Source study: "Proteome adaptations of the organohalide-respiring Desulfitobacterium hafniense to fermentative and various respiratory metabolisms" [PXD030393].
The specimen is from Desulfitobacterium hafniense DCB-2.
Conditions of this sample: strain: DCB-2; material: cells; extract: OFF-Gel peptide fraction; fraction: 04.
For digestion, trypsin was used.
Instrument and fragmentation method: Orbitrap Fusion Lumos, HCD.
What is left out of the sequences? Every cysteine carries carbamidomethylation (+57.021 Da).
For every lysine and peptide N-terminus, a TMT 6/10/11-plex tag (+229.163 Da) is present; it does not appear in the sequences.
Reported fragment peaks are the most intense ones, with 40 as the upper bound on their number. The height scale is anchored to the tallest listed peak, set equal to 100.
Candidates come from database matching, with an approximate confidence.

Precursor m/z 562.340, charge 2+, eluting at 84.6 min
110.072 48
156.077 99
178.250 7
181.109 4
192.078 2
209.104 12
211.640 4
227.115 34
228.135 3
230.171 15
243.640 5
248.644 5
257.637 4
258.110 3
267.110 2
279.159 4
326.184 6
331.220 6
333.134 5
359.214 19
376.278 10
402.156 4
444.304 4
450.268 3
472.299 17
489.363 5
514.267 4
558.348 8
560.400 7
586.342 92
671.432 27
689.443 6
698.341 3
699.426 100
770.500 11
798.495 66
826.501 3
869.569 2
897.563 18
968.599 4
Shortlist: {"ELNLVVAH": 0.99}
Bond coverage: 7 of 7 | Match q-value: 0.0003 | Organism: Desulfitobacterium hafniense | Precursor neutral mass: 1122.665 Da | Order taken from the database: none
Fragment matches:
110.072 48 imm(H)
156.077 99 y1+
178.250 7 none
181.109 4 none
192.078 2 none
209.104 12 y2-H2O+
211.640 4 none
227.115 34 y2+
228.135 3 int(LN)
230.171 15 whole tag
243.640 5 none
248.644 5 none
257.637 4 none
258.110 3 none
267.110 2 none
279.159 4 none
326.184 6 y3+
331.220 6 a1+
333.134 5 none
359.214 19 b1+
376.278 10 none
402.156 4 none
444.304 4 a2+
450.268 3 none
472.299 17 b2+
489.363 5 none
514.267 4 none
558.348 8 a3+
560.400 7 none
586.342 92 b3+
671.432 27 a4+
689.443 6 none
698.341 3 none
699.426 100 b4+
770.500 11 a5+
798.495 66 b5+
826.501 3 none
869.569 2 a6+
897.563 18 b6+
968.599 4 b7+